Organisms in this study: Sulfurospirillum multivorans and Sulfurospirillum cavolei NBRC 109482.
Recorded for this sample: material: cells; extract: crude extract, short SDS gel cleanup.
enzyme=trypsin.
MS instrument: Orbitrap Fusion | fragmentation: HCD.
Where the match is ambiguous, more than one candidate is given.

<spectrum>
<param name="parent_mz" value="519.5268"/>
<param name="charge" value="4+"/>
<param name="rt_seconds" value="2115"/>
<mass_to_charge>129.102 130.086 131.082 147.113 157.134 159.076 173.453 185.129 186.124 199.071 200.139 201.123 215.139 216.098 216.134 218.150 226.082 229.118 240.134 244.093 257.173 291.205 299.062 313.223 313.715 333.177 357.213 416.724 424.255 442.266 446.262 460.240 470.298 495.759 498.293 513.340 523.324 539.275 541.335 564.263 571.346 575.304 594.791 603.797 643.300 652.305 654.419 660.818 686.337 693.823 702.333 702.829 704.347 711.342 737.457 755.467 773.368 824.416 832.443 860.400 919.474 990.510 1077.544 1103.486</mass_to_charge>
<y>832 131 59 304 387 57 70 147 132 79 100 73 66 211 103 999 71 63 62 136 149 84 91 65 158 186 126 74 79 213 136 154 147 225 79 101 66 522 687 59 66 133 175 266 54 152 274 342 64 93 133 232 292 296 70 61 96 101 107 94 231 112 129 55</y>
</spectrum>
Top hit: ALKEVLTNESASKEEIDAK, very high, 99%
Modified residues: none
Elemental formula: C88H151N23O34
Theoretical neutral mass: 2074.0794 Da
Precursor error: -0.6 ppm
Bond coverage: 17 of 18
Organism: Sulfurospirillum multivorans
Assigned peaks:
y1	147.113
y2	218.150
y3	333.177
y4	446.262
y5	575.304
y6	704.347
y7	832.443
y7²⁺	416.724
y8	919.474
y8²⁺	460.240
y9	990.510
y9²⁺	495.759
y10	1077.544
y10²⁺	539.275
y11²⁺	603.797
y12²⁺	660.818
y13²⁺	711.342
b2	185.129
b3	313.223
b4	442.266
b5	541.335
b6	654.419
b7	755.467
y1-H2O	129.102
y1-NH3	130.086
y2-H2O	200.139
y2-NH3	201.123
y6-H2O	686.337
y11-H2O²⁺	594.791
y12-NH3²⁺	652.305
y13-H2O²⁺	702.333
y13-NH3²⁺	702.829
b4-H2O	424.255
b5-H2O	523.324
b7-H2O	737.457
a2	157.134
a5	513.340
int(SA-CO)	131.082
int(SA)	159.076
int(LT)	215.139
int(TN)	216.098
int(SK)	216.134
int(NE-H2O)	226.082
int(EV)	229.118
int(NE)	244.093
int(KEV)	357.213
int(LKEV)	470.298